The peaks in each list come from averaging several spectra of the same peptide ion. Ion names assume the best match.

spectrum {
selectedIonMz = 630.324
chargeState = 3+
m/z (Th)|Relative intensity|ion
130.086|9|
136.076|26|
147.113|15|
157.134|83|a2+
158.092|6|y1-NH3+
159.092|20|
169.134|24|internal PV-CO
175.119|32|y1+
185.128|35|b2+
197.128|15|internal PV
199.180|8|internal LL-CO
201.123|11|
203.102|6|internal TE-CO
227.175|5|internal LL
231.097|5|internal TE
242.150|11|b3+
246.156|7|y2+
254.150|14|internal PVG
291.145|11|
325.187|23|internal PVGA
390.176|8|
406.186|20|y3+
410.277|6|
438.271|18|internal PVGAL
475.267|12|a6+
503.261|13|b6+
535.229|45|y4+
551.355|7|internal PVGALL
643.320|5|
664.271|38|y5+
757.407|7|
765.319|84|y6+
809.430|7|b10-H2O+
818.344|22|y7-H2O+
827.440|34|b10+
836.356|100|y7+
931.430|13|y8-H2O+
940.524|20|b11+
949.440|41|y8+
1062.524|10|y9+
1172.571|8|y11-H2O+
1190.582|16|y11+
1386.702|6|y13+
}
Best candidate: ALGGGFPVGALLATEEC(cam)AR 99%
Elemental formula: C82H133N23O26S
Matched intensity: 87%
Bonds covered: 13 of 18
From protein: Succinylornithine transaminase (astC, P77581)
Residues: 253-271
Order taken from the database: A1-L2, G4-F6, P7-V8, G9-A10

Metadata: The sample analysed here came from Escherichia coli. Acquired with HCD fragmentation.